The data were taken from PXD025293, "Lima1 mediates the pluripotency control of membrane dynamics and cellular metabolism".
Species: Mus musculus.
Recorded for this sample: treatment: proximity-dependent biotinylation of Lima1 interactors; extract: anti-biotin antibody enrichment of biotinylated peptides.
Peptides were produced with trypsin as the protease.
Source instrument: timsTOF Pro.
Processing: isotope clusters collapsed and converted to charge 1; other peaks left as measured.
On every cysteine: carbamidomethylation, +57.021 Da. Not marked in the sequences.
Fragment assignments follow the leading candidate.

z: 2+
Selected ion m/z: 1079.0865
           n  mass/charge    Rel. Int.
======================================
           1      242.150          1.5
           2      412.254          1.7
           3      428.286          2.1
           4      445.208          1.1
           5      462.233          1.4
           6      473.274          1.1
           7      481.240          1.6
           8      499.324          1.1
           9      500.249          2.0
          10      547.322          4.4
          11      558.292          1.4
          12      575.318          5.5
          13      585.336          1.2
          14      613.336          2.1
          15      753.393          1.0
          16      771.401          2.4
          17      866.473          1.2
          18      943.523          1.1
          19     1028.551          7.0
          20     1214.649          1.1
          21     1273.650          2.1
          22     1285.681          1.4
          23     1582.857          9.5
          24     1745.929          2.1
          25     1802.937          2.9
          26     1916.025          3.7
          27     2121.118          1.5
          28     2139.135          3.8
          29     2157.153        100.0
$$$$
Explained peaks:
481.240 → y4
1028.551 → y9
1214.649 → y11 +SV
1285.681 → y12 +A
1582.857 → y15 +PTV
1745.929 → y16 +Y
1802.937 → y17 +G
1916.025 → y18 +I
242.150 → b2 +LQ
412.254 → b4 +IG
575.318 → b5 +Y
943.523 → b9
558.292 → b5-NH3
547.322 → a5
2157.153 → parent
462.233 → QIGY internal
ID: LQIGYPTVASVPHSIINGYK
Confidence in the match: 90%
Next best: none in contention
Theoretical neutral mass: 2156.1630 Da; Precursor error: -2.1 ppm; Matched intensity: 87%; Bond coverage: 8 of 19; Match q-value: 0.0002; Protein: Large ribosomal subunit protein uL10 (Rplp0, P14869); Residues: 227-246; Precursor neutral mass: 2156.158 Da; Order taken from the database: L1-Q2, P6-V8, S10-V11, P12-I16, N17-K20